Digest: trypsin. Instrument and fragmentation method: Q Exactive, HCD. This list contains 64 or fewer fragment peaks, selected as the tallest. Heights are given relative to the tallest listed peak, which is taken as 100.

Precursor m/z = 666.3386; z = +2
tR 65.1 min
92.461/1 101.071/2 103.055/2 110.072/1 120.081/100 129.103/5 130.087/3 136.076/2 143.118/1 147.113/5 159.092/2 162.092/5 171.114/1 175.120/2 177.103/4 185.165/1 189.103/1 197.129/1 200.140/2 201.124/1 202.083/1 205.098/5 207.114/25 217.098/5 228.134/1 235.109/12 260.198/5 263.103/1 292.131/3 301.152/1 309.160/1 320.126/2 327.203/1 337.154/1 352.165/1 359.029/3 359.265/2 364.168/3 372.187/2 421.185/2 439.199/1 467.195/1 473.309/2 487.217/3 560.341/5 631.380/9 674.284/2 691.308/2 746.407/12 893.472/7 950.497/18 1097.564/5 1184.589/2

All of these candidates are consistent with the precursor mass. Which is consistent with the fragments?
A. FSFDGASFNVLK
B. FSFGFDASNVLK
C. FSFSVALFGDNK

(B)
Matched ions (b and y): 8 for A, 13 for B and 5 for C.

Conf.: 90%
Peak assignments: 120.081 immonium F, 129.103 y1-H2O, 130.087 y1-NH3, 147.113 y1, 177.103 int FG-CO, 202.083 int SN, 205.098 int FG, 207.114 a2, 217.098 b2-H2O, 235.109 b2, 260.198 y2, 263.103 int FD, 292.131 int SFG, 301.152 int SNV, 320.126 int GFD, 327.203 int NVL, 352.165 int FGF, 359.265 y3, 364.168 b3-H2O, 372.187 int ASNV, 421.185 b4-H2O, 439.199 b4, 467.195 int FGFD, 473.309 y4, 560.341 y5, 631.380 y6, 746.407 y7, 893.472 y8, 950.497 y9, 1097.564 y10, 1184.589 y11